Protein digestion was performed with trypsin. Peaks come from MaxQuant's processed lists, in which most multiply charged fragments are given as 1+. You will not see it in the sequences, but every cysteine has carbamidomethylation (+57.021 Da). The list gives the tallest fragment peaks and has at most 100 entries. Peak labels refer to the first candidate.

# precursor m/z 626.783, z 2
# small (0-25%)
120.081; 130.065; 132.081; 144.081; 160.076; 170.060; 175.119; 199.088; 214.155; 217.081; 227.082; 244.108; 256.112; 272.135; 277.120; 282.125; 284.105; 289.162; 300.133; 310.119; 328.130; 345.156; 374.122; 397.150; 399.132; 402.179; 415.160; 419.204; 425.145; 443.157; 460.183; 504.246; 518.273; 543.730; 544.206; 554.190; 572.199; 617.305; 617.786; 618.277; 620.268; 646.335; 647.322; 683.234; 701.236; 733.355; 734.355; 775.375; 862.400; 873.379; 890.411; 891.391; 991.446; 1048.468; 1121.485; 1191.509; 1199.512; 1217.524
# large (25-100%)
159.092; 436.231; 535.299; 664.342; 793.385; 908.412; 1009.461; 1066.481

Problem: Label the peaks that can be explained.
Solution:
175.119	y1
289.162	y2
436.231	y3
535.299	y4
664.342	y5
793.385	y6
908.412	y7
1009.461	y8
1066.481	y9
244.108	b2
345.156	b3
460.183	b4
272.135	y2-NH3
419.204	y3-NH3
518.273	y4-NH3
646.335	y5-H2O
647.322	y5-NH3
775.375	y6-H2O
891.391	y7-NH3
991.446	y8-H2O
1048.468	y9-H2O
618.277	parent-NH3²⁺
217.081	int. TD
374.122	int. DEE
120.081	immonium F
159.092	immonium W

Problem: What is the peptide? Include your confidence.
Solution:
* WGTDEEVFNR: very strong

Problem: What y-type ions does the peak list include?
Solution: y1, y2, y3, y4, y5, y6, y7, y8 and y9.